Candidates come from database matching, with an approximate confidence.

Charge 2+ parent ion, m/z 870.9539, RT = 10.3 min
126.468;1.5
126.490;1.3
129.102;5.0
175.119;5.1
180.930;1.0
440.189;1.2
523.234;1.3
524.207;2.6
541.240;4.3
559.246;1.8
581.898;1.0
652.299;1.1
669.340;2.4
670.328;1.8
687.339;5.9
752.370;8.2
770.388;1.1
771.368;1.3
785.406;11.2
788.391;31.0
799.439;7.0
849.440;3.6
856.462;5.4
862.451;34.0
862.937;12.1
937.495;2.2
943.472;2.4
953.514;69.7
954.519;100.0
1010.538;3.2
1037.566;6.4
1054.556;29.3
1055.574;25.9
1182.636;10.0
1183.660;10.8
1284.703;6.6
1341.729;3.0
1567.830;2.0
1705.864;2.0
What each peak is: y1 175.119; y8 799.439; y9 856.462; y10 953.514; y11 1054.556; b7 559.246; b8 687.339; b9 788.391; b6-H2O 440.189; b7-H2O 541.240; b9-NH3 771.368
Match: ATGGNGTKTPGPGAQSALR [90%]
Modifications: none | Chemical formula: C71H121N25O26 | Calculated monoisotopic mass: 1739.8915 Da | Explained intensity: 38% | Bond coverage: 6 of 18

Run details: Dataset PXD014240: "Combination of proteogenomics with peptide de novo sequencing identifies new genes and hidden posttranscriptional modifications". The material is from Sordaria macrospora. Protease for the digest: trypsin.